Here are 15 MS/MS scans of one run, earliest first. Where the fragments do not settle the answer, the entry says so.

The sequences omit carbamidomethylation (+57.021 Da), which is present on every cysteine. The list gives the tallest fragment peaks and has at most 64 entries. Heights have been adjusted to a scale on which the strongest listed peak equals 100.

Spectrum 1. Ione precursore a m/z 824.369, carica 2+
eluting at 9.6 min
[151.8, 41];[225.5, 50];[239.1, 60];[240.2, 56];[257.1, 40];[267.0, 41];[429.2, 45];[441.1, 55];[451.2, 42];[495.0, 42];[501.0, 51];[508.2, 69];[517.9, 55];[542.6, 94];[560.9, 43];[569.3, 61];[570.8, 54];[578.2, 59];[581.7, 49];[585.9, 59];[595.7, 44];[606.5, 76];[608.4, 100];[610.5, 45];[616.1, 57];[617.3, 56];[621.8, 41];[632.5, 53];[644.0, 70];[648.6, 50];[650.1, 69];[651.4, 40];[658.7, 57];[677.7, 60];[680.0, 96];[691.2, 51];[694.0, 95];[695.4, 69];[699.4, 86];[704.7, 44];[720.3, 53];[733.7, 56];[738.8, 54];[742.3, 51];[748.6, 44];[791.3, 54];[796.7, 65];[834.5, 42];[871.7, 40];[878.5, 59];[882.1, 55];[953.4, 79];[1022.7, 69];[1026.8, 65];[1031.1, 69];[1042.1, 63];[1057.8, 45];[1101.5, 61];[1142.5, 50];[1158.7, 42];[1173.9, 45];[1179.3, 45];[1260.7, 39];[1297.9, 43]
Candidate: not identified

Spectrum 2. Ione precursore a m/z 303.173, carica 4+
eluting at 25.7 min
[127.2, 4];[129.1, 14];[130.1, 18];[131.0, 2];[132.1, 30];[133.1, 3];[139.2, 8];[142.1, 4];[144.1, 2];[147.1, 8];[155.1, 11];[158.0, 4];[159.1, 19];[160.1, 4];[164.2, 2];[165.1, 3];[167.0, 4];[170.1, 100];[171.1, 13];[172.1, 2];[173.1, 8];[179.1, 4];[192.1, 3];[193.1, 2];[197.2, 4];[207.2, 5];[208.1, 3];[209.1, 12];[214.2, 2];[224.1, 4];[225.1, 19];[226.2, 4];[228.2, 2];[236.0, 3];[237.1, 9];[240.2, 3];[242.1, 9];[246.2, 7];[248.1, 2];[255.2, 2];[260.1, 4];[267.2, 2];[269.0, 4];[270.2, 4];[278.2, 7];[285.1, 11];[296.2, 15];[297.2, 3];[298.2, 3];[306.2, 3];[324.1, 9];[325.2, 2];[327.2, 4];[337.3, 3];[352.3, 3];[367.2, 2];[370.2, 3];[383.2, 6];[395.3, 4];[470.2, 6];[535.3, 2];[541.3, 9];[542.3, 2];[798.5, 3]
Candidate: not identified

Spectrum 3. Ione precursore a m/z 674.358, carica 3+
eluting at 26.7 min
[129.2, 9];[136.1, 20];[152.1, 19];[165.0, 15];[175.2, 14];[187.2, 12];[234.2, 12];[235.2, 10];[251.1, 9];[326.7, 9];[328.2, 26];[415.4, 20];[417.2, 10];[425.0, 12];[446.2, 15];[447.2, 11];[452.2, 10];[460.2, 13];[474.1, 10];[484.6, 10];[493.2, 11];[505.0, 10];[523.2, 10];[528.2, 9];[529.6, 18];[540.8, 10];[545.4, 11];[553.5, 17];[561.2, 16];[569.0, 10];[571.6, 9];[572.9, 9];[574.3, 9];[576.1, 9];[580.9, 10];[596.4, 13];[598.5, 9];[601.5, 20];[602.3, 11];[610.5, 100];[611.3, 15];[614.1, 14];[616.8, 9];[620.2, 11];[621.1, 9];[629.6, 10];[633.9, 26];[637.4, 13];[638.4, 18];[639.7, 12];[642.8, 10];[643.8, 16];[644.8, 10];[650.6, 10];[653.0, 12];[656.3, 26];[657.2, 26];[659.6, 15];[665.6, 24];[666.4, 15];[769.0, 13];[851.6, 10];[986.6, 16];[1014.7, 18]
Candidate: no reliable match

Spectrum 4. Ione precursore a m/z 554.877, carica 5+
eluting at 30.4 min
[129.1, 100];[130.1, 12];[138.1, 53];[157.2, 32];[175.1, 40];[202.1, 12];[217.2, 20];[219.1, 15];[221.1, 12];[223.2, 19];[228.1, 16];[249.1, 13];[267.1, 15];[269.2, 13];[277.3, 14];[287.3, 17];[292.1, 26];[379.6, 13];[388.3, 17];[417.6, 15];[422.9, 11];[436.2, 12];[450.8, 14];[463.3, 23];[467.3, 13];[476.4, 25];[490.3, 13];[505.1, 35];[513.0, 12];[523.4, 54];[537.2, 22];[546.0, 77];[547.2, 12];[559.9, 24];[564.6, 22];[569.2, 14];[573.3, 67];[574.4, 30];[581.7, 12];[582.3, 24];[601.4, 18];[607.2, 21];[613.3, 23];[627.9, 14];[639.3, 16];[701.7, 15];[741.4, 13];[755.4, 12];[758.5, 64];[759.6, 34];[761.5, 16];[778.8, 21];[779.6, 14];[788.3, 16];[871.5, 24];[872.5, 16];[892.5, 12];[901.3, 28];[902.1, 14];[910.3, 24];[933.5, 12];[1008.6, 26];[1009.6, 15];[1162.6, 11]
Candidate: unidentified

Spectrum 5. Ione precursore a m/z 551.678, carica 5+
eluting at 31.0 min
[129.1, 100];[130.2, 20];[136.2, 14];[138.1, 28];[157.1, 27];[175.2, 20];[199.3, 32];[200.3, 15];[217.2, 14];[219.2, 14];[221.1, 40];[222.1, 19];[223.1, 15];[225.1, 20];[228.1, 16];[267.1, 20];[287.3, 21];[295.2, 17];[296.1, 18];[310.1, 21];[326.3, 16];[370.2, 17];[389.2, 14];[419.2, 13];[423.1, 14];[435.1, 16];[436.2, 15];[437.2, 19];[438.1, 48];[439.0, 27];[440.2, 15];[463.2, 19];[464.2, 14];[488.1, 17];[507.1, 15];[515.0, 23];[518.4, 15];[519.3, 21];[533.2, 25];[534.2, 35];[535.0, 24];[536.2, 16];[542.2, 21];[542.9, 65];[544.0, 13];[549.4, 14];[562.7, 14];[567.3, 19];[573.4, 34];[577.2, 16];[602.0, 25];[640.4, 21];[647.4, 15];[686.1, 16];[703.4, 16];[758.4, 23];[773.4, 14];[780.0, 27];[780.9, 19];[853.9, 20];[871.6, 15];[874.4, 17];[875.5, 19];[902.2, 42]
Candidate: no confident match

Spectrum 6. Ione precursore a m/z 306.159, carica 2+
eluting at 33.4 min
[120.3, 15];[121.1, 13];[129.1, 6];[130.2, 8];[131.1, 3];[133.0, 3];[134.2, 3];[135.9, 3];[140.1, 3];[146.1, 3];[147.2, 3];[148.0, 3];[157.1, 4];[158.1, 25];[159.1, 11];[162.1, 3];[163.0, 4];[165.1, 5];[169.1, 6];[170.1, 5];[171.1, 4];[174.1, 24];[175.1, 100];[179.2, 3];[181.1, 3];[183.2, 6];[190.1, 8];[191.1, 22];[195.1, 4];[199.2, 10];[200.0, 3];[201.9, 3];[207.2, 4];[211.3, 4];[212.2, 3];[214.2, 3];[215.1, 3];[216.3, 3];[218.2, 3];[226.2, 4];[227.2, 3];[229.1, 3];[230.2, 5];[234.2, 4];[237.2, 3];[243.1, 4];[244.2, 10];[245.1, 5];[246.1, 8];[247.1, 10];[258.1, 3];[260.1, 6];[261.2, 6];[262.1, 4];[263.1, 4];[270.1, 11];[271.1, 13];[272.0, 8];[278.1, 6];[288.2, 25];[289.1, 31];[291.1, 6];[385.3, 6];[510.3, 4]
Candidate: unassigned

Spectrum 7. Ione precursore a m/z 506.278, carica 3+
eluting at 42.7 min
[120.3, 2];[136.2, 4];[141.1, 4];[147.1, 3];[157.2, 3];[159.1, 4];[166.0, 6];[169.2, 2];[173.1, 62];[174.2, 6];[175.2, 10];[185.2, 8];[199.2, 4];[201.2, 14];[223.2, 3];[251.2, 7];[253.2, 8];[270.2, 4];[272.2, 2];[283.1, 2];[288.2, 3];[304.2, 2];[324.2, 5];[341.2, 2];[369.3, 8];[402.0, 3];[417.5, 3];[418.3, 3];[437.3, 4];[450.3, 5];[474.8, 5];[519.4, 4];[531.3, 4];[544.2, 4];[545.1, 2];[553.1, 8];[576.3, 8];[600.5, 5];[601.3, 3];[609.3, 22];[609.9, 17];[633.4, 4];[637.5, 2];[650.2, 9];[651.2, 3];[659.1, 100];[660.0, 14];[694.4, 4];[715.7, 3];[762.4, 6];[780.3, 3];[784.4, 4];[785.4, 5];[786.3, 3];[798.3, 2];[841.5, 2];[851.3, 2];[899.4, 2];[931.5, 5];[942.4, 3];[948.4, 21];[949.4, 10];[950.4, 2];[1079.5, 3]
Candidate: no reliable match

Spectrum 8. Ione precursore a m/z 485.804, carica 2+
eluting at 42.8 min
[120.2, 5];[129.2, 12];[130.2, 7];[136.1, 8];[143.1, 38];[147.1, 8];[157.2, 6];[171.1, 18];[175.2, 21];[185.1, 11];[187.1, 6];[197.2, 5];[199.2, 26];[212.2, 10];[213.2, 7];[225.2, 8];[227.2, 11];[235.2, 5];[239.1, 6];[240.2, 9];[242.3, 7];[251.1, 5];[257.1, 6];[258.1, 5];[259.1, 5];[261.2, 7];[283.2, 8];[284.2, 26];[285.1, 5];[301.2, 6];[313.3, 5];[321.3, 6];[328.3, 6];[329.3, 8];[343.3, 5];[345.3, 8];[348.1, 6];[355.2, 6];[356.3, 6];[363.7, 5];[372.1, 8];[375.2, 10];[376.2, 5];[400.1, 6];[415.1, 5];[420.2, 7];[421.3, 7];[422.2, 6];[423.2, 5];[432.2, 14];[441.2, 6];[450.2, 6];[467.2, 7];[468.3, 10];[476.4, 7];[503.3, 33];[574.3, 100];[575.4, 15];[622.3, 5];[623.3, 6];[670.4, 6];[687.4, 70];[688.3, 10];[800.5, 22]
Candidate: unknown

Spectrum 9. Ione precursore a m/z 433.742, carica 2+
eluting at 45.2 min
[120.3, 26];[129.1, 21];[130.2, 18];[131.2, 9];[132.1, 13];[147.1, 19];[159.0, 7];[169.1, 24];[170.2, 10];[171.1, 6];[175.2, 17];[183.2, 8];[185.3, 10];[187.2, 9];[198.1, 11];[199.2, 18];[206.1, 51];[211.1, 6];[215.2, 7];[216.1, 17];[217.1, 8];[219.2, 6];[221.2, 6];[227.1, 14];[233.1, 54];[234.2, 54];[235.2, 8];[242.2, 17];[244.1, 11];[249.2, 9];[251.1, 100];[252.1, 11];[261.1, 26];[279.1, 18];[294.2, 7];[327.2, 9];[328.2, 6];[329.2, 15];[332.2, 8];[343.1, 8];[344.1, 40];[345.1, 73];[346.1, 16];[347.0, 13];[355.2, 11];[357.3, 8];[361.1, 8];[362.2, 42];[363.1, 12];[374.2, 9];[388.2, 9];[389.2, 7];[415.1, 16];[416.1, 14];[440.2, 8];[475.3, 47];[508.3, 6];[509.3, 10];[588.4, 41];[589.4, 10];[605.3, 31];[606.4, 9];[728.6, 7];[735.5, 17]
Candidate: MFILQSK
Reliability: low, 50%
Other contenders: MFLIQSK, low, 50%
Identified fragments, assuming the first: 147.1 -> y1+, 234.2 -> y2+, 362.2 -> y3+, 475.3 -> y4+, 588.4 -> y5+, 735.5 -> y6+, 279.1 -> b2+, 129.1 -> y1-H2O+, 216.1 -> y2-H2O+, 261.1 -> b2-H2O+, 374.2 -> b3-H2O+, 251.1 -> a2+, 363.1 -> y3+ isotope, 589.4 -> y5+ isotope

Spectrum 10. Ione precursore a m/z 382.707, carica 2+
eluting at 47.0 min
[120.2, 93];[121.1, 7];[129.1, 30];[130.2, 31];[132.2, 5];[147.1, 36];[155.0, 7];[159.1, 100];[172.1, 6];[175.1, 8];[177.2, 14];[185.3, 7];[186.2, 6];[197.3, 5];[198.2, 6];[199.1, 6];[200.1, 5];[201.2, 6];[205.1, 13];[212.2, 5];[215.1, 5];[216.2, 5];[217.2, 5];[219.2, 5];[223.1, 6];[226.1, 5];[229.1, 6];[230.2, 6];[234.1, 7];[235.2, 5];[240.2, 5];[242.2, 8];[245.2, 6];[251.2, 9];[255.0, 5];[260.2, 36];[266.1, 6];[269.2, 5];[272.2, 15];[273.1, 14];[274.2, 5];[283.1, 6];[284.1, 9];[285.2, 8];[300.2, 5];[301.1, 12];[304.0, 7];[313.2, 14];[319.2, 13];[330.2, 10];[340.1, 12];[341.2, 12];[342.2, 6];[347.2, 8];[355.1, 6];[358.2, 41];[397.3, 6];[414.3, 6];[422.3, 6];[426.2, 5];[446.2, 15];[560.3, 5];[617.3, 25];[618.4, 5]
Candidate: unassigned

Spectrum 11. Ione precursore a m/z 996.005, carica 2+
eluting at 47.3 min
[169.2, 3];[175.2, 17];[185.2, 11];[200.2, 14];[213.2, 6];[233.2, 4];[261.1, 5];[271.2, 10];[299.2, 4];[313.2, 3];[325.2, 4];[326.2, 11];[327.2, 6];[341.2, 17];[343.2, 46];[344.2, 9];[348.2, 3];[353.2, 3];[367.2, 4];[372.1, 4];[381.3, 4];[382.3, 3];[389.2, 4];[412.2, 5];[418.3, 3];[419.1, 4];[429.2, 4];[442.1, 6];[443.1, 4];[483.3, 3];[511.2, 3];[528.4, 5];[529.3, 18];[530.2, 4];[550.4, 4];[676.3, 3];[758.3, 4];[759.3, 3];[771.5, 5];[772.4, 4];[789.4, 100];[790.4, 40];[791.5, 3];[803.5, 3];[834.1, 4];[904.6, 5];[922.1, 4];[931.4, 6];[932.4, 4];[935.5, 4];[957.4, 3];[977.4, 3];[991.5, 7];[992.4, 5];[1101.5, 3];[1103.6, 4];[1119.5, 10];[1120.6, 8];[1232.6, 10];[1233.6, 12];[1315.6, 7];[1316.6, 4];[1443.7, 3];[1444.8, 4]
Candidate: unknown

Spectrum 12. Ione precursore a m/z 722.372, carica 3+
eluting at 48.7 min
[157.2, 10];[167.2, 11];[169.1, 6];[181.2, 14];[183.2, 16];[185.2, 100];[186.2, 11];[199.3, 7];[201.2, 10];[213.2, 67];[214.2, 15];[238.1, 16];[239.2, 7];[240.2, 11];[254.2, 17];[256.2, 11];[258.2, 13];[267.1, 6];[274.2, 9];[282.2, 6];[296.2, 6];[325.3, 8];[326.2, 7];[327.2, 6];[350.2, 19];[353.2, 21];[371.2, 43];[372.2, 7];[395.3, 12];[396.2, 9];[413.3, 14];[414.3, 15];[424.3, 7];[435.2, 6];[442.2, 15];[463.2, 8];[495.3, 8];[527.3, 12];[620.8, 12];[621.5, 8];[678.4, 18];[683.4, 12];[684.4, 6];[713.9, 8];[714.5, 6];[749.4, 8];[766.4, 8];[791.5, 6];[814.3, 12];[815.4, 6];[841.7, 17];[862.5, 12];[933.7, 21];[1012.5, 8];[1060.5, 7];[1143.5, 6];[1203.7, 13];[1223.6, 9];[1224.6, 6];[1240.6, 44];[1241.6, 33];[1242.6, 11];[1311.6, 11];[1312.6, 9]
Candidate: unassigned

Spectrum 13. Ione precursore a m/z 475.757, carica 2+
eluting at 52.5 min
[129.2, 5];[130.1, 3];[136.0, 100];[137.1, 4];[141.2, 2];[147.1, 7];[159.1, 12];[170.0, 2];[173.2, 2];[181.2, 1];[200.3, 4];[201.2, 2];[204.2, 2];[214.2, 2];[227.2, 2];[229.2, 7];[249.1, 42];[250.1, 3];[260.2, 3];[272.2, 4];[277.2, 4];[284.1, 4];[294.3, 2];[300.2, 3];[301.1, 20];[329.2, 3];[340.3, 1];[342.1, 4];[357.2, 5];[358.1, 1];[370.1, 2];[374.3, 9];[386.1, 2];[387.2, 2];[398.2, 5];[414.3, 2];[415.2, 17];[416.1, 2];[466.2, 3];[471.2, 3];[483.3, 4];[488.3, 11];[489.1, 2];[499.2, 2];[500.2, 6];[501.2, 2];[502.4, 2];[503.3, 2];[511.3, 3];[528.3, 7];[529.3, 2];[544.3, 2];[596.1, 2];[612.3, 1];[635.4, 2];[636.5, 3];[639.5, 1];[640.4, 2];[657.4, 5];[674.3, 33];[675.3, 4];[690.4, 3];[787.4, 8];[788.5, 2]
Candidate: YLWNNIK
Reliability: high, 95%
Other contenders: none found
Identified fragments: 147.1 -> y1+, 260.2 -> y2+, 374.3 -> y3+, 488.3 -> y4+, 674.3 -> y5+, 787.4 -> y6+, 277.2 -> b2+, 129.2 -> y1-H2O+, 357.2 -> y3-NH3+, 471.2 -> y4-NH3+, 657.4 -> y5-NH3+, 249.1 -> a2+, 159.1 -> W immonium, 358.1 -> y3-NH3+ isotope, 489.1 -> y4+ isotope, 675.3 -> y5+ isotope, 788.5 -> y6+ isotope

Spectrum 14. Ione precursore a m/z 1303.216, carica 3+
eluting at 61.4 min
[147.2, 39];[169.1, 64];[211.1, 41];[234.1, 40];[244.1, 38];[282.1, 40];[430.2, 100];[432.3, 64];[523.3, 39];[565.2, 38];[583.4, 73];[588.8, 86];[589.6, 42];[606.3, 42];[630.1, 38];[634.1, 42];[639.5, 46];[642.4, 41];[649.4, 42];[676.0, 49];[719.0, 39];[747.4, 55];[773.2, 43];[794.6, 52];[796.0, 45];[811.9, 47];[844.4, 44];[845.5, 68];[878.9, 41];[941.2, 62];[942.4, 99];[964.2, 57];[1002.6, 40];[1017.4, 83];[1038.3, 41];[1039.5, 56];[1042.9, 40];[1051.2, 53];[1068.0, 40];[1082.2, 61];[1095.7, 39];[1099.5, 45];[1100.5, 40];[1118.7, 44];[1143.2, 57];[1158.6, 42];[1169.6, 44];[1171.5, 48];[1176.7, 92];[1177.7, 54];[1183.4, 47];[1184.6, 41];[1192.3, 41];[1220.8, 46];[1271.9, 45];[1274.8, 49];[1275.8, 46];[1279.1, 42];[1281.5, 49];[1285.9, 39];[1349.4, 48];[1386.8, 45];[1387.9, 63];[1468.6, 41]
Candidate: no confident match

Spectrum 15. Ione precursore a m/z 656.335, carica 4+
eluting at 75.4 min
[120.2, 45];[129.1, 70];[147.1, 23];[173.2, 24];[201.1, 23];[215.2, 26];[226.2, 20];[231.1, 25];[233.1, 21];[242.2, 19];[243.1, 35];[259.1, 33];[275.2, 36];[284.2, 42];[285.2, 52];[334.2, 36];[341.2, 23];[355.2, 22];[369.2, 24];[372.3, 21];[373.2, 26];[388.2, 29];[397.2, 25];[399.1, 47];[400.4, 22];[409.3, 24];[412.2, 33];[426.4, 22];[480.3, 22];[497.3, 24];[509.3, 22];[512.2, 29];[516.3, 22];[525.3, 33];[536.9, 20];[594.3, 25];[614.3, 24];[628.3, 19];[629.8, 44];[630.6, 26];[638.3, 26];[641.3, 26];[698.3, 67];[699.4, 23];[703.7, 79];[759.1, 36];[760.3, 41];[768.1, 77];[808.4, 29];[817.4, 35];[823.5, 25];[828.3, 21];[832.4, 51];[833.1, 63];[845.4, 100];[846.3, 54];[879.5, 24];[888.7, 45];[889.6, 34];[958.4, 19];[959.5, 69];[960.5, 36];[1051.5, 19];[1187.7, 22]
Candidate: KSSILIMDEATASIDMATENILQK
Reliability: high, 90%
Other contenders: FHNLEGFLEEFADIAKEDQIKK at M+1, very low, 5%
Identified fragments, assuming the first: 147.1 -> y1+, 275.2 -> y2+, 388.2 -> y3+, 845.4 -> y7+, 638.3 -> y11++, 768.1 -> y14++, 888.7 -> b8+, 509.3 -> b9++, 129.1 -> y1-H2O+, 285.2 -> b3-H2O+, 512.2 -> b5-NH3+, 846.3 -> y7+ isotope

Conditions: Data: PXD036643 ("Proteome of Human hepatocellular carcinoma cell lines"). Sample from Homo sapiens. The sample: run type: fraction series; strain: HCCLM3; material: cultured cells; health: hepatocellular carcinoma; medium: DMEM with 10% fetal bovine serum; extract: whole-cell lysate tryptic peptides, high-pH reversed-phase fractionated; fraction: 6. Enzyme: trypsin. The measurements used Q Exactive HF as the mass spectrometer and HCD for fragmentation. Fragment tolerance: 0.5 m/z.